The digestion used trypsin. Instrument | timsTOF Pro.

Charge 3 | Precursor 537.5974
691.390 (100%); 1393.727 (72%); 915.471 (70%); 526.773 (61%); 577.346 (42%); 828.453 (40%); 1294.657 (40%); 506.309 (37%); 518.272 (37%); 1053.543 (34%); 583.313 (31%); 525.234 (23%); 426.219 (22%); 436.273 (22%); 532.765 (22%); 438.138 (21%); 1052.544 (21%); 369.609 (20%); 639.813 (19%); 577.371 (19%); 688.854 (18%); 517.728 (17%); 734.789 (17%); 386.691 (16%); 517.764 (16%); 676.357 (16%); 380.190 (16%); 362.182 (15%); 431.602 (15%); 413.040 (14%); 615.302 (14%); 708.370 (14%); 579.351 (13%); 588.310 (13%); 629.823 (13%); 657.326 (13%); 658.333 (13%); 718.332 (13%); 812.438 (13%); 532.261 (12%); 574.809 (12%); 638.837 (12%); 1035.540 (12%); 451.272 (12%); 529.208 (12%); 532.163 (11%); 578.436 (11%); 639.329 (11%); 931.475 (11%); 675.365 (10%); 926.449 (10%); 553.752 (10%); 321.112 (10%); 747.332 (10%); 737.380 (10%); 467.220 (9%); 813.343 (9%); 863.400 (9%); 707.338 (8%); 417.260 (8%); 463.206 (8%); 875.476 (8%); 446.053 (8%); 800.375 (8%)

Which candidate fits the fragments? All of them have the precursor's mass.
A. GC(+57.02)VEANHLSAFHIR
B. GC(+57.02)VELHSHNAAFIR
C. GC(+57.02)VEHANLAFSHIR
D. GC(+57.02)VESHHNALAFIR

B, GC(+57.02)VELHSHNAAFIR. Looking at matched b and y ions, we get 3 for A, 11 for B, 3 for C and 4 for D.

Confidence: secure
Fragment assignments: 417.260: y3-H2O | 506.309: y4 | 517.728: b9++ | 517.764: y9-H2O++ | 526.773: y9++ | 574.809: y10-NH3++ | 577.346: y5 | 583.313: y10++ | 638.837: y11-H2O++ | 639.329: y11-NH3++ | 688.854: y12-NH3++ | 691.390: y6 | 828.453: y7 | 915.471: y8 | 1052.544: y9 | 1294.657: y11 | 1393.727: y12